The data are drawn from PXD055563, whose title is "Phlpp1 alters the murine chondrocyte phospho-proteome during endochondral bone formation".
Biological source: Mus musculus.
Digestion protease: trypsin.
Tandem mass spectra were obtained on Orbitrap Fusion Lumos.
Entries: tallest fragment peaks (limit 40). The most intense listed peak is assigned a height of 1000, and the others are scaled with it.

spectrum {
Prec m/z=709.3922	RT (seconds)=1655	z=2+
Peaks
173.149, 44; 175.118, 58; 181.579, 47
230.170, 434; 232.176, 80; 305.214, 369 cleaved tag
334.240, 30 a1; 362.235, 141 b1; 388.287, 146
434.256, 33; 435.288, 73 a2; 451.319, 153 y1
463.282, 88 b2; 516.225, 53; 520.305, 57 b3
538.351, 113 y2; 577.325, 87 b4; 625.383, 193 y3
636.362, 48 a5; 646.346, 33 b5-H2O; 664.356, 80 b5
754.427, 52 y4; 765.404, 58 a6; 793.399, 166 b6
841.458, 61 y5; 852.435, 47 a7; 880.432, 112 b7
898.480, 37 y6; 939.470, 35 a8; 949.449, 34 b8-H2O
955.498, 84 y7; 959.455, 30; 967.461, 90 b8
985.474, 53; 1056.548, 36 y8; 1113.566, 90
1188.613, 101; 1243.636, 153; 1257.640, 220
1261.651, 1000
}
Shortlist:
* (+304.21)-GTGGSESSK(+304.21) - 0.99
Modifications: a TMTpro tag on the N-terminus and a TMTpro tag on K9 | Formula: C46[13C]14H102N12[15N]4O22 | Calculated monoisotopic mass: 1416.7706 Da | Intensity explained: 47% | Bond coverage: 8 of 8 | Precursor neutral mass: 1416.770 Da | Order not fixed by the main ion series: none